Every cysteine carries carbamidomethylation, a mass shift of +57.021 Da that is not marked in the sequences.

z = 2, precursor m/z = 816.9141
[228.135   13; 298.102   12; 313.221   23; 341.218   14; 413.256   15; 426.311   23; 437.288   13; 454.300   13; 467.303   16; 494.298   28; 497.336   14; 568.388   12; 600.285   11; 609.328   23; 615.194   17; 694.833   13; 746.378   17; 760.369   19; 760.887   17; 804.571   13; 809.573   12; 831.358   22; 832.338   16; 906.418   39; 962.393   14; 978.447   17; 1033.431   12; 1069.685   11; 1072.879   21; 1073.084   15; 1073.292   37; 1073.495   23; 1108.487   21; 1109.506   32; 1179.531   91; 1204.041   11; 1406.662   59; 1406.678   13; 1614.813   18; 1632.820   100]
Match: LIGGLAMACHDSFLK (very high, 99%)
Modifications: only the fixed ones; Share of listed intensity explained: 52%; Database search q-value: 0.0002; Specificity: one end was not made by the enzyme
Assignments: [(494.298, "y4"), (609.328, "y5"), (746.378, "y6"), (906.418, "y7"), (1108.487, "y9"), (1179.531, "y10"), (1406.662, "y13"), (760.369, "y14^2+"), (341.218, "b4"), (454.300, "b5"), (694.833, "y13-H2O^2+"), (313.221, "a4"), (1632.820, "parent"), (228.135, "int(IGG)")]

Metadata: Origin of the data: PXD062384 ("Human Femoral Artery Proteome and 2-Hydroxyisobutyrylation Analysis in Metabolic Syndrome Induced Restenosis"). Sample: Homo sapiens. Digested with trypsin. Acquired on timsTOF Pro. Note that fragments of known charge are reported as if singly charged.